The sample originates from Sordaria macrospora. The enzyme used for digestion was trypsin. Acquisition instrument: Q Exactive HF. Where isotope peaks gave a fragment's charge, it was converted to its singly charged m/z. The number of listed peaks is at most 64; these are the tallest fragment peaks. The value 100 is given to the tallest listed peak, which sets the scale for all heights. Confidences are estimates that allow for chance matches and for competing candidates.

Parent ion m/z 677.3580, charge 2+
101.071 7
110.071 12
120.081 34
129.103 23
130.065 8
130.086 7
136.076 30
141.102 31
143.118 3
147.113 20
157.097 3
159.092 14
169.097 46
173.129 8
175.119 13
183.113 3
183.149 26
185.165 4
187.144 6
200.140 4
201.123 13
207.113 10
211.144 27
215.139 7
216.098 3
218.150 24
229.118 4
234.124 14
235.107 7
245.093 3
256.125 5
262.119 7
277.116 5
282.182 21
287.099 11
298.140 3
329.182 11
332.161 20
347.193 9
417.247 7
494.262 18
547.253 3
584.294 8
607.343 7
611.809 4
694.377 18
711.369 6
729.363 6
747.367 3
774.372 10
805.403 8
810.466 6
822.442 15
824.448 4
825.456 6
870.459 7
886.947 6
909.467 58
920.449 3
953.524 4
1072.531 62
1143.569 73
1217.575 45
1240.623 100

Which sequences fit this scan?
1) LPAYSQSLFEAK - 0.99

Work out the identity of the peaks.
Imm-Q 101.071
Imm-F 120.081
y1-H2O 129.103
y1-NH3 130.086
Imm-Y 136.076
int. PA-CO 141.102
y1 147.113
int. PA 169.097
a2 183.149
y2-H2O 200.140
y2-NH3 201.123
int. AY-CO 207.113
b2 211.144
int. SQ 216.098
y2 218.150
int. AY 235.107
int. FE 277.116
b3 282.182
y3-H2O 329.182
int. PAY 332.161
y3 347.193
y4 494.262
int. PAYSQ 547.253
y5 607.343
y11-H2O^2+ 611.809
y6 694.377
b7-H2O 729.363
b7 747.367
y7-NH3 805.403
y7 822.442
y8 909.467
y9 1072.531
y10 1143.569
y11 1240.623